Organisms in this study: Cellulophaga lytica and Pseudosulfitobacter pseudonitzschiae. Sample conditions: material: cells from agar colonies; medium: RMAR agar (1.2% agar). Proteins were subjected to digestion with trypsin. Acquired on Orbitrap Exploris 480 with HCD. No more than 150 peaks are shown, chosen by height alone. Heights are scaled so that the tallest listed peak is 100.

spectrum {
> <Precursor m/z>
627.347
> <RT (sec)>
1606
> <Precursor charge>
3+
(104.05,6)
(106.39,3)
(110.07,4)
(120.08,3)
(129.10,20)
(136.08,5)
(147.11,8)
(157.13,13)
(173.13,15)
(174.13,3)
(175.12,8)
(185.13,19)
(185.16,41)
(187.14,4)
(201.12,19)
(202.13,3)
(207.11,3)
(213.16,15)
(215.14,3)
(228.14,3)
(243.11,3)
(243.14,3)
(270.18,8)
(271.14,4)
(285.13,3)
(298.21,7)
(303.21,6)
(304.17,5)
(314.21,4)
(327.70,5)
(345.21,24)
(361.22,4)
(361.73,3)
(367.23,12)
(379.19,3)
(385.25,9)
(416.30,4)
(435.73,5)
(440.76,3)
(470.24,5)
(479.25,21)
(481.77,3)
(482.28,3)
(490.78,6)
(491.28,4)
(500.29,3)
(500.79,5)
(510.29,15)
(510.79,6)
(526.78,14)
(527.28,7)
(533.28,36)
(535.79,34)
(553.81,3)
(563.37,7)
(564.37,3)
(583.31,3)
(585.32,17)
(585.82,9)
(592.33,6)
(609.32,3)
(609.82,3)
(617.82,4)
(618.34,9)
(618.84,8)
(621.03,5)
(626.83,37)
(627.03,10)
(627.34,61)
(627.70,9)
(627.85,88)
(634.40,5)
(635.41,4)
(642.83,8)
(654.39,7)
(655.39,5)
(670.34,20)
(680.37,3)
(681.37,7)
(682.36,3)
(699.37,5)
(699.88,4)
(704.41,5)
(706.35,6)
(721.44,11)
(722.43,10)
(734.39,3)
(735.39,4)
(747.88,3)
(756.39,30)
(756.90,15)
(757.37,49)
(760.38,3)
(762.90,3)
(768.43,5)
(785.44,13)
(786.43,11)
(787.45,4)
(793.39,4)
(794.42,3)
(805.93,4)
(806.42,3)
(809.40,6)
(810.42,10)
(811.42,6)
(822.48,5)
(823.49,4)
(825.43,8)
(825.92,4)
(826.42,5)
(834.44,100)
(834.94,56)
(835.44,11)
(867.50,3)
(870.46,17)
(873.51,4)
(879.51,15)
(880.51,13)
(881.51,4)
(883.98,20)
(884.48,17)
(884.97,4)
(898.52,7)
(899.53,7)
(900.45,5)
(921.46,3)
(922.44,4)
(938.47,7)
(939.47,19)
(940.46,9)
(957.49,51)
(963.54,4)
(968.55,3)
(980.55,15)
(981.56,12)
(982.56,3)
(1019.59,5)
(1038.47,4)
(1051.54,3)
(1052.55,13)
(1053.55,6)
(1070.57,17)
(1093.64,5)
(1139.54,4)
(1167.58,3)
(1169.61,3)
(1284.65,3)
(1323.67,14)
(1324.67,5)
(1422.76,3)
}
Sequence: IVGVNLDLRPQNSEPTK
Certainty: near certain
Alternative assignments: none close
Modified residues: none
Molecular formula: C81H138N24O27
Calculated monoisotopic mass: 1879.0163 Da
Bonds covered: 10 of 16
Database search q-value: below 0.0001
From protein: DNA ligase (ligA, F0RF96)
Species: Cellulophaga lytica
Observed mass: 1879.019 Da
Ion assignments:
y1-H2O+	129.10
y1+	147.11
a2+	185.16
b2+	213.16
b3+	270.18
internal-GVN	271.14
y3+	345.21
b9-NH3++	482.28
y10++	585.32
y10++ iso1	585.82
precursor+++	627.34
y11++	642.83
y12++	699.37
y12++ iso1	699.88
y13-NH3++	747.88
y13++	756.39
y13++ iso1	756.90
y14++	805.93
y14++ iso1	806.42
y15-H2O++	825.43
y15-NH3++	825.92
y15-NH3++ iso1	826.42
y15++	834.44
y15++ iso1	834.94
y15++ iso2	835.44
y16++	883.98
y16++ iso1	884.48
y8+	900.45
y11+	1284.65
Likely co-fragmented peptide: ALISISHPNFR/2 at m/z 627.85, with y1+ 175.12, b2+ 185.13, b3+ 298.21, b4+ 385.25, y4+ 533.28, y5+ 670.34, y6+ 757.37, y7+ 870.46, y8+ 957.49, y9+ 1070.57